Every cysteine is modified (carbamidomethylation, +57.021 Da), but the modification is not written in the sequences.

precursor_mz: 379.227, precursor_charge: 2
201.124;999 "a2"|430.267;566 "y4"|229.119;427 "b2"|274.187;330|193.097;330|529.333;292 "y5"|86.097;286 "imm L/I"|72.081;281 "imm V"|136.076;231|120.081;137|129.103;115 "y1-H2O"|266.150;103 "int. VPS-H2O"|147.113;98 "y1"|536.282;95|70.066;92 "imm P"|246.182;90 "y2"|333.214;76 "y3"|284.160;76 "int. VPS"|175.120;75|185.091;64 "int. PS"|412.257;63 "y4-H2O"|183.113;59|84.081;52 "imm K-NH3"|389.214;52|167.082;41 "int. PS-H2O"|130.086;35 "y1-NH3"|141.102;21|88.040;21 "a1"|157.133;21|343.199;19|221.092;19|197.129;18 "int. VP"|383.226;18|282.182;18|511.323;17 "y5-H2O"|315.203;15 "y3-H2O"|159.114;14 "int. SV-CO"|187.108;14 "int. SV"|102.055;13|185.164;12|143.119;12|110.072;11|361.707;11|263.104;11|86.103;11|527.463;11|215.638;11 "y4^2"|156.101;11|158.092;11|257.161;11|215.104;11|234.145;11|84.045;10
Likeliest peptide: DLVPSVK (0.98)
PTMs: none
Molecular formula: C34H60N8O11
Calculated monoisotopic mass: 756.4382 Da
Backbone bonds with an ion: 5 of 6
Protein match: 2,3-bisphosphoglycerate-independent phosphoglycerate mutase (BJF96_g4189, A0A2J8C680)
Residues: 366-372

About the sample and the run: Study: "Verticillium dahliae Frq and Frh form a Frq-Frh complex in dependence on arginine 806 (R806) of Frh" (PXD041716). Sample: Verticillium dahliae JR2. Experimental condition: strain: JR2; material: mycelium; medium: simulated xylem medium; time: 2 days; extract: GFP pull-down eluate. Cleaved with trypsin. Analysis was carried out on Q Exactive HF. Fragments with a clear isotope pattern were recalculated as singly charged ions.